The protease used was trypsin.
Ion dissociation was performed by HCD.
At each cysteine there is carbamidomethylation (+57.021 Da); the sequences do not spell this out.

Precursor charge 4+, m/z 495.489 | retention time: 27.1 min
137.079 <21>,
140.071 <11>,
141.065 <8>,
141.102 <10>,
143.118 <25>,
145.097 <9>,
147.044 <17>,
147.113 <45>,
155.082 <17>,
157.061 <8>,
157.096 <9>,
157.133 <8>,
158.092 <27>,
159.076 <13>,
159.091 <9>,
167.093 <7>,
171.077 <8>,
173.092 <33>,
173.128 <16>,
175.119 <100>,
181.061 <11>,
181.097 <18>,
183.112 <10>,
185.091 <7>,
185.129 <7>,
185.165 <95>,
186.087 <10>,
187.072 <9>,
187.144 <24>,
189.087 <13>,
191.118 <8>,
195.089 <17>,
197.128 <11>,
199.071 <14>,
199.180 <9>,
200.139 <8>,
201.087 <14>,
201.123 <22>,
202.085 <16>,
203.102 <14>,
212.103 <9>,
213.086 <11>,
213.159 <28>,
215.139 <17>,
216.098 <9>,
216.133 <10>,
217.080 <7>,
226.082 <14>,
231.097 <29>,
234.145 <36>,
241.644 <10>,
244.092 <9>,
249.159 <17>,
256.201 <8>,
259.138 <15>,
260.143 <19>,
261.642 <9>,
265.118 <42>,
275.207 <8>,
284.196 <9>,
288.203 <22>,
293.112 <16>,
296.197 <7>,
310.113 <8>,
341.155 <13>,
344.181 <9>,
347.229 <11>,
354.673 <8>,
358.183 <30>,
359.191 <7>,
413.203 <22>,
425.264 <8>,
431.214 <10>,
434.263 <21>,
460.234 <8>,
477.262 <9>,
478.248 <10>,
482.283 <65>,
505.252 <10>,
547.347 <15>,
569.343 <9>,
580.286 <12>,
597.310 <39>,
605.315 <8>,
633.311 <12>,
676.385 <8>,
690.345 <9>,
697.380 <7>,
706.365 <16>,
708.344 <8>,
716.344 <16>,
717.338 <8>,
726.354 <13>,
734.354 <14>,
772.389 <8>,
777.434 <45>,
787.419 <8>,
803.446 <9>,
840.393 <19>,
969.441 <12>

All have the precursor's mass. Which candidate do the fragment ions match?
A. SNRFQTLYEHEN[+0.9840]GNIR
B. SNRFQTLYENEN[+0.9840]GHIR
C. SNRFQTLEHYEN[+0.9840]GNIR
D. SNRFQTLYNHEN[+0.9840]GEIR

The answer is B. For the b and y ions, the match counts are 9 for A, 14 for B, 7 for C and 8 for D.

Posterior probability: 99%
Explained peaks:
y1-NH3	158.092
y1	175.119
b2	202.085
y4(2+)	241.644
y2	288.203
internal-N[+0.9840]GH	310.113
b3-NH3	341.155
y6-H2O(2+)	354.673
b3	358.183
y3	425.264
y4	482.283
b4	505.252
y5-NH3	580.286
y5	597.310
a5	605.315
b5	633.311
a6	706.365
y6-H2O	708.344
b6-H2O	716.344
b6-NH3	717.338
y6	726.354
b6	734.354
y7	840.393
y8	969.441